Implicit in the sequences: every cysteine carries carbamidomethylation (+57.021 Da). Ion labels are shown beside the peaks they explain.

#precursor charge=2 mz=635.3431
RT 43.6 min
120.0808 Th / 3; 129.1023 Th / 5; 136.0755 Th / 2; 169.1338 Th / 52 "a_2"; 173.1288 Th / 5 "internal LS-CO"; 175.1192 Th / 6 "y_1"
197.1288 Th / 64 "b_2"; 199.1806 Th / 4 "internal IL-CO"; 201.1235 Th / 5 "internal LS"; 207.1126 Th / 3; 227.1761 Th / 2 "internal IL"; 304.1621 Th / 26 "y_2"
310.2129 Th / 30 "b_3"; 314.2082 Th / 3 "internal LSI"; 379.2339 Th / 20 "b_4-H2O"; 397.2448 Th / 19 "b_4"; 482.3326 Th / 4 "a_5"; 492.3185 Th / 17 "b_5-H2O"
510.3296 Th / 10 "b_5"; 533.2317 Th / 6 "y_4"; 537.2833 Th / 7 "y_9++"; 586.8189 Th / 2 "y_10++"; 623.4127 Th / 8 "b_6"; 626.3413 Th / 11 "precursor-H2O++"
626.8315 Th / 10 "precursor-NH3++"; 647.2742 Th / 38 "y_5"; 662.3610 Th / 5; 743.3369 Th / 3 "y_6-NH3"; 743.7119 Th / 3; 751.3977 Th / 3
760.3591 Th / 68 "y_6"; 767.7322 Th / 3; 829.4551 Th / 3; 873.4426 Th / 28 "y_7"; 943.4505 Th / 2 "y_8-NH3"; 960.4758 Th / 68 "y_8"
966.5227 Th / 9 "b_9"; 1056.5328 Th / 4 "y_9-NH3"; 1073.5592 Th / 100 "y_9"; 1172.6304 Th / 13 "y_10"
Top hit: PVLSILNNDER, 0.99
Molecular formula: C54H92N16O19; Precursor error: -0.6 ppm; Matched intensity: 96%; Backbone bonds with an ion: 9 of 10; Measured neutral mass: 1268.672 Da

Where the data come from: organism=Homo sapiens. The technique used to fragment the peptides was HCD.